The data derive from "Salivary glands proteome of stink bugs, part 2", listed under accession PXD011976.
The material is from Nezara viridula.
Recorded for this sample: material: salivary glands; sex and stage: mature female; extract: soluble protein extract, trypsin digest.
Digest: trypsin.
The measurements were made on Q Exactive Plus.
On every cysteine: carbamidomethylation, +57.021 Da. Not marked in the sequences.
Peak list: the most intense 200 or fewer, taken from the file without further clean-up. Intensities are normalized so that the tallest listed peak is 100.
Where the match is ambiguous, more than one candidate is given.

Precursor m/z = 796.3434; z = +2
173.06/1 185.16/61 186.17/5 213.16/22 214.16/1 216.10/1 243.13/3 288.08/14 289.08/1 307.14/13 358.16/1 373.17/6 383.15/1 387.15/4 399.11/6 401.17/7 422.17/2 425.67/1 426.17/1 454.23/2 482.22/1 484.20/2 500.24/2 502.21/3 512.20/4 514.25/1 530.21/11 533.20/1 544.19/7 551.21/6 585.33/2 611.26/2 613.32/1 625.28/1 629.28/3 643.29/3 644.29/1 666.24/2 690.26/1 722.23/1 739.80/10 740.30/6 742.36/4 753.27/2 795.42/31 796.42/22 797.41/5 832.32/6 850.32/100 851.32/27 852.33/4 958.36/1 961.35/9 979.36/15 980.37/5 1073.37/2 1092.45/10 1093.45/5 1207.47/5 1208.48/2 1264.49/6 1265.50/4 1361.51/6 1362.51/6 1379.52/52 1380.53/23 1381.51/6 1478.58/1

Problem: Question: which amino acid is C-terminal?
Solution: Lysine (K).

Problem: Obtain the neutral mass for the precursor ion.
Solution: That works out to 1590.672 Da: (m/z − 1.00728) × 2.

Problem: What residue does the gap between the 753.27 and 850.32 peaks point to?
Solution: Taking the difference yields 97.05, in agreement with proline (P), residue mass 97.05.

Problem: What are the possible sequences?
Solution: IVN(deam)GDLEPSDEDCK (confidence 99%)

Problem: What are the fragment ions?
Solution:
307.14	y2
422.17	y3
551.21	y4
666.24	y5
753.27	y6
850.32	y7
425.67	y7²⁺
979.36	y8
1092.45	y9
1207.47	y10
1264.49	y11
1379.52	y12
690.26	y12²⁺
739.80	y13²⁺
213.16	b2
500.24	b5
613.32	b6
742.36	b7
533.20	y4-H2O
832.32	y7-H2O
961.35	y8-H2O
1361.51	y12-H2O
482.22	b5-H2O
185.16	a2
585.33	a6
173.06	int. N(deam)G
243.13	int. LE
288.08	int. N(deam)GD
358.16	int. DLE
387.15	int. VN(deam)GD
401.17	int. N(deam)GDL
544.19	int. PSDED
186.17	a2+i
214.16	b2+i
289.08	int. N(deam)GD+i
426.17	y7²⁺+i
740.30	y13²⁺+i
851.32	y7+i
852.33	y7+2i
980.37	y8+i
1093.45	y9+i
1208.48	y10+i
1265.50	y11+i
1362.51	y12-H2O+i
1380.53	y12+i